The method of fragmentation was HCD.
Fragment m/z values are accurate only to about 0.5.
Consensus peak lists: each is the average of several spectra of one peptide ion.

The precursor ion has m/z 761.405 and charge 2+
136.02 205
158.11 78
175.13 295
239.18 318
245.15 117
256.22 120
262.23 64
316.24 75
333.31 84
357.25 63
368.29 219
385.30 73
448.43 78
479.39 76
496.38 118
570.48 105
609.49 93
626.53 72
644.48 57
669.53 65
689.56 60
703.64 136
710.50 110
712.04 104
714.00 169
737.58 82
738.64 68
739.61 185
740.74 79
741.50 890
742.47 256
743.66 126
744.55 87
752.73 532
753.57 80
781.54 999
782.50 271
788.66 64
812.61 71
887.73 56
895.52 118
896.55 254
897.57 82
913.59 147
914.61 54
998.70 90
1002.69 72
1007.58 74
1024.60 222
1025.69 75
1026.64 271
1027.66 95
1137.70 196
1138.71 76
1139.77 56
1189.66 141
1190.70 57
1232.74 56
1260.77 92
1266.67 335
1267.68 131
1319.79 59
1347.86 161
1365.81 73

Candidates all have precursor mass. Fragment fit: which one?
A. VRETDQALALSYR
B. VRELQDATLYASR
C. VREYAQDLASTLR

Answer B: VRELQDATLYASR.

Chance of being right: 99%
Fragment annotation: Y immonium = 136.02; y1-NH3 = 158.11; y1 = 175.13; b2-NH3 = 239.18; y2-NH3 = 245.15; b2 = 256.22; y2 = 262.23; y3-NH3 = 316.24; y3 = 333.31; a3 = 357.25; b3-NH3 = 368.29; b3 = 385.30; y4-NH3 = 479.39; y4 = 496.38; y5 or b5-NH3 = 609.49; b5 = 626.53; y6 = 710.50; y12^2+ = 712.04; b6 = 741.50; b6 isotope = 742.47; precursor-H2O^2+ = 752.73; y7 = 781.54; y7 isotope = 782.50; b7 = 812.61; b8-H2O = 895.52; y8 = 896.55; y8 isotope = 897.57; b8 = 913.59; b8 isotope = 914.61; a9 = 998.70; y9-NH3 = 1007.58; y9 = 1024.60; y9 isotope = 1025.69; b9 = 1026.64; b9 isotope = 1027.66; y10 = 1137.70; y10 isotope = 1138.71; b10 = 1189.66; b10 isotope = 1190.70; a11 = 1232.74; b11 = 1260.77; y11 = 1266.67; y11 isotope = 1267.68; a12 = 1319.79; b12 = 1347.86